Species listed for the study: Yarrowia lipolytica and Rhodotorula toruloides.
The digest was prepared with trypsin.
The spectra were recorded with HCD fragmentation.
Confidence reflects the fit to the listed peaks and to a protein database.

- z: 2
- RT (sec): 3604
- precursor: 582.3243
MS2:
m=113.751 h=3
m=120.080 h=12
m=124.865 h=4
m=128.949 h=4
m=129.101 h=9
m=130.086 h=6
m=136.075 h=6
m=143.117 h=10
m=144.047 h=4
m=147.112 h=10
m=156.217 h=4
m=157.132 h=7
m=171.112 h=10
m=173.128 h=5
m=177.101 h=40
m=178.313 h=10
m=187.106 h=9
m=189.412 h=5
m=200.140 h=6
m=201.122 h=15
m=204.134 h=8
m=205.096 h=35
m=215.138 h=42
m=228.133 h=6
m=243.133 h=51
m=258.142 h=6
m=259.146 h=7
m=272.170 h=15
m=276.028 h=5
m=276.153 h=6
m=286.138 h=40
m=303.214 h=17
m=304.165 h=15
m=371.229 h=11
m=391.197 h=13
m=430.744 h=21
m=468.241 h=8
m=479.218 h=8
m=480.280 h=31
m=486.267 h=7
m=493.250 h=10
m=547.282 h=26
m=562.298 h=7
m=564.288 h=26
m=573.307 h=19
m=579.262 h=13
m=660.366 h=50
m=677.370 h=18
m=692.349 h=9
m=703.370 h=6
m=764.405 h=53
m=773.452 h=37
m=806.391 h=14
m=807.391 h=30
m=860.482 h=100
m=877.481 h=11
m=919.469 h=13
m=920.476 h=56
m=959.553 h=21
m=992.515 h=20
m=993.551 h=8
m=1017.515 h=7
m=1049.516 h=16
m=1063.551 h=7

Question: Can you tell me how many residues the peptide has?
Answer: 10 residues in total.

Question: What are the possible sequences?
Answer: GFVSLLEDRK - very high

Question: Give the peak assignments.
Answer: 120.08 -> imm(F) | 129.10 -> y1-18 | 130.09 -> y1-17 | 147.11 -> y1 | 177.10 -> a2 | 205.10 -> b2 | 303.21 -> y2 | 304.17 -> b3 | 391.20 -> b4 | 430.74 -> y7^2+ | 480.28 -> y8^2+ | 486.27 -> b5-18 | 547.28 -> y4 | 660.37 -> y5 | 773.45 -> y6 | 860.48 -> y7 | 959.55 -> y8

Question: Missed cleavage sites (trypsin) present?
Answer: 1, namely after R9.